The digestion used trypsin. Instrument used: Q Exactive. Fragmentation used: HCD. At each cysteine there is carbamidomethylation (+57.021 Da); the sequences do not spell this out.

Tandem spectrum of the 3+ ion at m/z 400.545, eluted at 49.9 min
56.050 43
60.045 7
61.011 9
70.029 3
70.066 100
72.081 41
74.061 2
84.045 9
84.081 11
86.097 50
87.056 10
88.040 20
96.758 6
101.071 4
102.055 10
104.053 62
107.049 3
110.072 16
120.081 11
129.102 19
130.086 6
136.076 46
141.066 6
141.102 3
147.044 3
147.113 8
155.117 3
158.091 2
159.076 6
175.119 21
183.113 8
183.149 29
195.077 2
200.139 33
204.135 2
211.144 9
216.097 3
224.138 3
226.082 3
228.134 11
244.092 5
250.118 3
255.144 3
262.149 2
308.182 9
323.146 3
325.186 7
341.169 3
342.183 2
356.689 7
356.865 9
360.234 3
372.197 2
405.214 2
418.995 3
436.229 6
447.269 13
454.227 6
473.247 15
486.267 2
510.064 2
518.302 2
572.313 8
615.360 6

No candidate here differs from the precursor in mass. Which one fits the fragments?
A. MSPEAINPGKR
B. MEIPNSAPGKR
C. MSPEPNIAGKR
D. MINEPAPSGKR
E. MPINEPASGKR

E, i.e. MPINEPASGKR. b and y ion matches: 2 for A, 4 for B, 2 for C, 6 for D and 9 for E.

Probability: 0.99
Ions assigned: {"Imm-S": 60.045, "Imm-P": 70.066, "Imm-E-H2O": 84.045, "Imm-K-NH3": 84.081, "Imm-L/I": 86.097, "Imm-N": 87.056, "Imm-E": 102.055, "Imm-M": 104.053, "y1-NH3": 158.091, "y1": 175.119, "int(ASG)": 216.097, "y4 2+": 224.138, "y6 2+": 308.182, "int(PIN)": 325.186, "b3": 342.183, "y10 3+": 356.865, "y3": 360.234, "y4": 447.269, "int(PINE)": 454.227, "y9 2+": 486.267, "y5": 518.302, "y6": 615.360}